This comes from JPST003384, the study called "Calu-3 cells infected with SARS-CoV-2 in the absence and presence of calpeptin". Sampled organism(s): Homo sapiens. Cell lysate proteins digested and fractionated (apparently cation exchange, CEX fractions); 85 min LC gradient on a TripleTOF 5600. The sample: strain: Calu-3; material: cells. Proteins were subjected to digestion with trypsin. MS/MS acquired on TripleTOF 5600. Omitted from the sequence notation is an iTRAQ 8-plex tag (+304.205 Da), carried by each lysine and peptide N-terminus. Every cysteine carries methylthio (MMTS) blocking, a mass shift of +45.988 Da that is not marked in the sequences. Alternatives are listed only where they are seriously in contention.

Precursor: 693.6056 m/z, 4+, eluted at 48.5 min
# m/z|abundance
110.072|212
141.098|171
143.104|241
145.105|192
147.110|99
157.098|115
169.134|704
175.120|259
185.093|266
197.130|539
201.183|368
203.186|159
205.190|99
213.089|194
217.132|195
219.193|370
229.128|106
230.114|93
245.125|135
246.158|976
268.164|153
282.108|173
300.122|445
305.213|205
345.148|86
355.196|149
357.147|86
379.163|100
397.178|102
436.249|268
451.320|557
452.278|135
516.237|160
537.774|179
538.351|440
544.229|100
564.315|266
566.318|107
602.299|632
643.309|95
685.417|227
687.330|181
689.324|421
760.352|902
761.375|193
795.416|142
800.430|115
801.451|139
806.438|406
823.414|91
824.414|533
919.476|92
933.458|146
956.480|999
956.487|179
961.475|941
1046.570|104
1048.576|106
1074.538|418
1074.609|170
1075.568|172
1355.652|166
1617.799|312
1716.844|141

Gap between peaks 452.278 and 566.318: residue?
With a residue mass of 114.043, asparagine (N) matches the gap of 114.040.

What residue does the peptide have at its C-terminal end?
The residue is arginine (R).

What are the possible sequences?
FNEEHIPDSPFVVPVASPSGDAR
Certainty: 99%

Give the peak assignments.
immonium H	110.072
internal SP-CO	157.098
internal VP-CO	169.134
y1	175.120
internal SP	185.093
internal VP	197.130
internal PD	213.089
y2-NH3	229.128
y2	246.158
internal PVA	268.164
internal PDS-H2O	282.108
internal PDS	300.122
intact tag	305.213
internal PVAS	355.196
b1	452.278
b6^2	537.774
b2	566.318
y6	602.299
internal PDSPFV	643.309
b9^2	687.330
y7	689.324
y8	760.352
b4	824.414
y10	956.480
b5	961.475
b6	1074.538
b9-H2O	1355.652
b11	1617.799
b12	1716.844